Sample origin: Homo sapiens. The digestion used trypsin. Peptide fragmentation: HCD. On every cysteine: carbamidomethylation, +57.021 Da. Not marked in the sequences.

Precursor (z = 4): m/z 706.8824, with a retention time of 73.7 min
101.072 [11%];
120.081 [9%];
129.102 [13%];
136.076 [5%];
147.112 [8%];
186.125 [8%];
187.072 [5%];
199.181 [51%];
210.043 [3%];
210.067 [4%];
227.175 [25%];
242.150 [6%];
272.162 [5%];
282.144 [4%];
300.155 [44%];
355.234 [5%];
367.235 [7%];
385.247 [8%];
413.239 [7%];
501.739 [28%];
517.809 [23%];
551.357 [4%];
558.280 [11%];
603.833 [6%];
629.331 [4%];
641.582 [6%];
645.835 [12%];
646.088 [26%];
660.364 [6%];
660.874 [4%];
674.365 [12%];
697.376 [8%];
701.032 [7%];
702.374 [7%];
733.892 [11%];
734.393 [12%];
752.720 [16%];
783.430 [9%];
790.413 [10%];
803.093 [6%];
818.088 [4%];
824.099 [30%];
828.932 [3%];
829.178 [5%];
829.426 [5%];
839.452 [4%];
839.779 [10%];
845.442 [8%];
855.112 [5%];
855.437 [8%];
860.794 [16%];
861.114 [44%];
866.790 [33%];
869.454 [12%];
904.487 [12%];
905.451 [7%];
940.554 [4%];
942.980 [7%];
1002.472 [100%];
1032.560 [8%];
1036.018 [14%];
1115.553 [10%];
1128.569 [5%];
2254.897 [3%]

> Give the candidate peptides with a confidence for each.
{"LLQTIGKGEFGDVM(ox)LGDYRGNKVAVK": "99%"}

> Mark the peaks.
* 101.072 = imm Q
* 120.081 = imm F
* 129.102 = y1-H2O
* 136.076 = imm Y
* 147.112 = y1
* 199.181 = a2
* 227.175 = b2
* 272.162 = TIG internal
* 355.234 = b3
* 517.809 = y9++
* 551.357 = b5-H2O
* 603.833 = y11++
* 660.364 = y12++
* 702.374 = precursor-H2O++++
* 733.892 = y13++
* 734.393 = y13++ 13C
* 752.720 = y21+++
* 783.430 = y14++
* 790.413 = y22+++
* 824.099 = y23+++
* 829.426 = b16-H2O++
* 866.790 = y24+++
* 869.454 = y16++
* 904.487 = y25+++
* 940.554 = b9
* 942.980 = y17++
* 1036.018 = y19++
* 1128.569 = y21++

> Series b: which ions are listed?
b2, b3 and b9.